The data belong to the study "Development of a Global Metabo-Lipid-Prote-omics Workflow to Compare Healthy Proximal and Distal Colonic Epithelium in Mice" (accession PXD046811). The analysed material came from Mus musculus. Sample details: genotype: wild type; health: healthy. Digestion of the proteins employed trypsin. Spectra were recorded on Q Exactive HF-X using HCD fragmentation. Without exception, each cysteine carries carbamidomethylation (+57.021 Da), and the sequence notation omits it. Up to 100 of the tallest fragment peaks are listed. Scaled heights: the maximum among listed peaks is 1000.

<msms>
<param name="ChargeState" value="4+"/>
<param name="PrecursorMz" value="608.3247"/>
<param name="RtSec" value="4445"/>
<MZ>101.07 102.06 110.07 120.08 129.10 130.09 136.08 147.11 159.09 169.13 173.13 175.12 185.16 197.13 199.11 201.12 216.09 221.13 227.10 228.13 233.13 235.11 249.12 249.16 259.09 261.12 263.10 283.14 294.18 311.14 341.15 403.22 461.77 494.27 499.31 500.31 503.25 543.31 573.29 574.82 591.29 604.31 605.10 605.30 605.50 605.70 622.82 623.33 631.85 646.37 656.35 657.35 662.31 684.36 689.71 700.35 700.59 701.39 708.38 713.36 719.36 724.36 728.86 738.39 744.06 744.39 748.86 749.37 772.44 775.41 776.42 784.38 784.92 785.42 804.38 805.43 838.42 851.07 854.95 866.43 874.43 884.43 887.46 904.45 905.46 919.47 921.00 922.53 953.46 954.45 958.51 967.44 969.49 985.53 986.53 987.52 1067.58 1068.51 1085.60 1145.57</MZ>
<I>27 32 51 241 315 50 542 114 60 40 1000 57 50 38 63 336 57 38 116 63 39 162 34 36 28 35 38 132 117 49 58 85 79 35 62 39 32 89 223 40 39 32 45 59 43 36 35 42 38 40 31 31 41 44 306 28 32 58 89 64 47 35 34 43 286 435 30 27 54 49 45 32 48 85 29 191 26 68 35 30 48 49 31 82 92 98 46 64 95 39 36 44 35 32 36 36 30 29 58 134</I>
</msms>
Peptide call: SLYPEGSKPVKVPENPPSMVFK - very high
Mods: none; Elemental formula: C112H176N26O32S; Mass error: +1.3 ppm; Explained intensity: 62%; Bonds covered: 13 of 21; Protein: Transgelin (Tagln, P37804); Precursor neutral mass: 2429.270 Da; Cleavage: one end was not made by the enzyme; Order not shown by the fragments: S1-L2, G6-K8, P9-K11, P13-E14, P17-M19
Explained peaks: 102.06 -> E immonium; 120.08 -> F immonium; 129.10 -> y1-H2O; 130.09 -> y1-NH3; 136.08 -> Y immonium; 147.11 -> y1; 173.13 -> a2; 197.13 -> y3^2+; 199.11 -> PE-CO internal; 201.12 -> b2; 227.10 -> PE internal; 233.13 -> YP-CO internal; 261.12 -> YP internal; 294.18 -> y2; 341.15 -> PEN internal; 403.22 -> y7^2+; 503.25 -> LYPE internal; 573.29 -> y10^2+; 622.82 -> y11^2+; 623.33 -> y11^2+ iso1; 657.35 -> y18^3+; 689.71 -> y19^3+; 708.38 -> y6; 744.06 -> y20^3+; 744.39 -> y20^3+ iso1; 776.42 -> y14-NH3^2+; 784.92 -> y14^2+; 785.42 -> y14^2+ iso1; 805.43 -> y7; 919.47 -> y8; 921.00 -> y17^2+; 985.53 -> y18^2+; 1145.57 -> y10